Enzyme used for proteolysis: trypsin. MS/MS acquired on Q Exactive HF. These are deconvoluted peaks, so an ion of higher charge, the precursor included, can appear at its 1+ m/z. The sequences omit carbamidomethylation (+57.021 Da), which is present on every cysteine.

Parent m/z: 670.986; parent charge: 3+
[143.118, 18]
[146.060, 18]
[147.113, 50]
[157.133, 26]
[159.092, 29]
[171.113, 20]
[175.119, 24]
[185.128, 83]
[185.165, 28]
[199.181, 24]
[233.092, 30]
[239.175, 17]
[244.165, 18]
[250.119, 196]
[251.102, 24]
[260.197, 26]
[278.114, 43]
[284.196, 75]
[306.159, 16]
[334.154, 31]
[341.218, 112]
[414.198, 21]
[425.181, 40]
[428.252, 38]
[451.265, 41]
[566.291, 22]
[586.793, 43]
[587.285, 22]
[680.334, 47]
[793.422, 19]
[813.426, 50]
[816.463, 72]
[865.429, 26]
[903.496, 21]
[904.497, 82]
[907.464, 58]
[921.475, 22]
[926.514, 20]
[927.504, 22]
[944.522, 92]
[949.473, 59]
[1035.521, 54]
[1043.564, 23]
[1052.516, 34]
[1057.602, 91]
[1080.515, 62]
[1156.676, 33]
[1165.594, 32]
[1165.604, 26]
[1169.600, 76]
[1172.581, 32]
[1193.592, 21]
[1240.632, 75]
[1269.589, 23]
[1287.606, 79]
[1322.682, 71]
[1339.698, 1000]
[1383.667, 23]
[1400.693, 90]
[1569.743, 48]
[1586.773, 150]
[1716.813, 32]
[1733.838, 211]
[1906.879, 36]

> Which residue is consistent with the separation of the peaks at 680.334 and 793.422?
A difference of 113.088 is observed; it matches leucine or isoleucine (L/I), residue mass 113.084.

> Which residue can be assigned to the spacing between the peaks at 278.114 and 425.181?
The difference is 147.067, which corresponds to phenylalanine (F), residue mass 147.068.

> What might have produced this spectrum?
NYFWLDHQNLNDIYR, 99%

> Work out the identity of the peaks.
y13 1733.838
a2 250.119
y12 1586.773
y11 1400.693
y10 1287.606
y7 907.464
y8 1035.521
y12-NH3 1569.743
y5 680.334
b2 278.114
y9^2+ 586.793
y3 451.265
b3 425.181
y13-NH3 1716.813
y9 1172.581
imm W 159.092
y1 175.119
y11-NH3 1383.667
y10-H2O 1269.589
y4 566.291
y6 793.422